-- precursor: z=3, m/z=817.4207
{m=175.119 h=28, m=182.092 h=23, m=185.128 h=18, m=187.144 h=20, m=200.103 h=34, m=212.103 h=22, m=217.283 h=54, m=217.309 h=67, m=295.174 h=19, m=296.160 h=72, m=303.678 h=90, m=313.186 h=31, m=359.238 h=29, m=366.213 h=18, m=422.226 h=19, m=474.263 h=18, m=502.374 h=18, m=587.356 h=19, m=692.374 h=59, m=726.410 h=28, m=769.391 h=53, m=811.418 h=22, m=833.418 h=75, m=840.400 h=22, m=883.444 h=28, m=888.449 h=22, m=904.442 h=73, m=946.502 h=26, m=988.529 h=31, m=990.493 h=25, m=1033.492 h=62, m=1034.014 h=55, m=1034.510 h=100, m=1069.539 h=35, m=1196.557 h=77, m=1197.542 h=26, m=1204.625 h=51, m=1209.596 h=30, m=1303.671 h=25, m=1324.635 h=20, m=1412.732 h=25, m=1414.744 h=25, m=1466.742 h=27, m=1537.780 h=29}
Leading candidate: QALASN(deam)VIDAYVSERPEALSSTK
Estimated probability: 98%
Competing matches: n/a
Elemental formula: C105H172N28O39 | Monoisotopic mass: 2449.2336 Da | Mass error: +2.7 ppm | Share of listed intensity explained: 49% | Backbone bonds with an ion: 12 of 22 | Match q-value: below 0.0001 | Source protein: ABC transporter substrate-binding protein/permease (IGS65_006610, A0AAX1K1S9) | Species: Streptococcus mutans | Order taken from the database: Q1-A2, N6-V7, I8-D9, S13-E14, R15-E17, A18-L19, S20-K23
Assignments:
{m=175.119 h=28 = ?, m=182.092 h=23 = b2-H2O, m=185.128 h=18 = int(AL), m=187.144 h=20 = ?, m=200.103 h=34 = b2, m=212.103 h=22 = ?, m=217.283 h=54 = ?, m=217.309 h=67 = ?, m=295.174 h=19 = b3-H2O, m=296.160 h=72 = b3-NH3, m=303.678 h=90 = y6²⁺, m=313.186 h=31 = b3, m=359.238 h=29 = ?, m=366.213 h=18 = b4-H2O, m=422.226 h=19 = y4, m=474.263 h=18 = ?, m=502.374 h=18 = ?, m=587.356 h=19 = ?, m=692.374 h=59 = ?, m=726.410 h=28 = ?, m=769.391 h=53 = y14²⁺, m=811.418 h=22 = precursor-H2O³⁺, m=833.418 h=75 = ?, m=840.400 h=22 = ?, m=883.444 h=28 = y16²⁺, m=888.449 h=22 = ?, m=904.442 h=73 = ?, m=946.502 h=26 = ?, m=988.529 h=31 = y9, m=990.493 h=25 = y18²⁺, m=1033.492 h=62 = ?, m=1034.014 h=55 = y19²⁺, m=1034.510 h=100 = y19²⁺ 13C, m=1069.539 h=35 = y20²⁺, m=1196.557 h=77 = ?, m=1197.542 h=26 = ?, m=1204.625 h=51 = y11, m=1209.596 h=30 = ?, m=1303.671 h=25 = y12, m=1324.635 h=20 = ?, m=1412.732 h=25 = ?, m=1414.744 h=25 = ?, m=1466.742 h=27 = y13, m=1537.780 h=29 = y14}

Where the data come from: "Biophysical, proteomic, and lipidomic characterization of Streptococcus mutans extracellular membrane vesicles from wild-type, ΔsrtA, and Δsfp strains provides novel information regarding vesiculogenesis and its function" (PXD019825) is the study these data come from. Organism: Streptococcus mutans serotype C. Recorded for this sample: material: cytoplasmic membrane; medium: Terleckyj defined medium; genotype: wild type. Digestion: trypsin. Instrument for these spectra: Q Exactive HF.